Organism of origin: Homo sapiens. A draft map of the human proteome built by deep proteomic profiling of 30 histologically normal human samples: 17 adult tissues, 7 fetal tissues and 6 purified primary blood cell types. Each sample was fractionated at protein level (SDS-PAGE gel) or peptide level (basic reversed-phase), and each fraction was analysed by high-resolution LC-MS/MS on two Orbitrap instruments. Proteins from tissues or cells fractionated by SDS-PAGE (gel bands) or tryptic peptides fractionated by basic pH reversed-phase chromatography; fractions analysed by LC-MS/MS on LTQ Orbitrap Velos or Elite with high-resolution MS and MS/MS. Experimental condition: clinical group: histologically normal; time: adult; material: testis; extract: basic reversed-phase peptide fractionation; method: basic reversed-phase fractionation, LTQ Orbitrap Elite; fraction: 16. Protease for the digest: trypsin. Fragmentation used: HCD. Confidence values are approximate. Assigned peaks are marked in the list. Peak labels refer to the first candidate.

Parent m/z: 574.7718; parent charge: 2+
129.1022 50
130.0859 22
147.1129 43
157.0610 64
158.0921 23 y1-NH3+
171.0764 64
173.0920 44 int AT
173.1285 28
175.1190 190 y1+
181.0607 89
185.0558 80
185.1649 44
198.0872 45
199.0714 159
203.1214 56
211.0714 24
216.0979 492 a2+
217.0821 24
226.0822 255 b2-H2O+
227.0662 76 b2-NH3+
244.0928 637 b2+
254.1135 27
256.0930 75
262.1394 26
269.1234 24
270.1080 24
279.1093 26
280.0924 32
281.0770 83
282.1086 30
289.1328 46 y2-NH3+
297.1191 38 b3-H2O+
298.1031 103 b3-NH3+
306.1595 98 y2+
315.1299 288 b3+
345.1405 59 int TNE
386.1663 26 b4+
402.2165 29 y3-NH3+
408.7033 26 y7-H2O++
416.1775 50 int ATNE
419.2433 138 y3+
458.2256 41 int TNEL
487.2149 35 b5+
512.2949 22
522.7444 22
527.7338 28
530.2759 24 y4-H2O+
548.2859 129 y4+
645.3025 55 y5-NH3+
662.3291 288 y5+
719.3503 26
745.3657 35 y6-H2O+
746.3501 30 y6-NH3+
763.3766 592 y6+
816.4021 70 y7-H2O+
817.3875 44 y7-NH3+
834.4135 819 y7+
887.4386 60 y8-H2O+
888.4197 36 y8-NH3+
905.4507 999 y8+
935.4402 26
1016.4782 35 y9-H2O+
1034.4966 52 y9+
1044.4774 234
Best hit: NEAATNELMR
Estimated probability: 99%
Elemental formula: C45H77N15O18S
Theoretical neutral mass: 1147.5292 Da
Precursor mass error: -0.1 ppm
Intensity explained: 80%
Source protein: Piwi-like protein 2 (PIWIL2, Q8TC59)
Protein positions: 542-551
Order taken from the database: none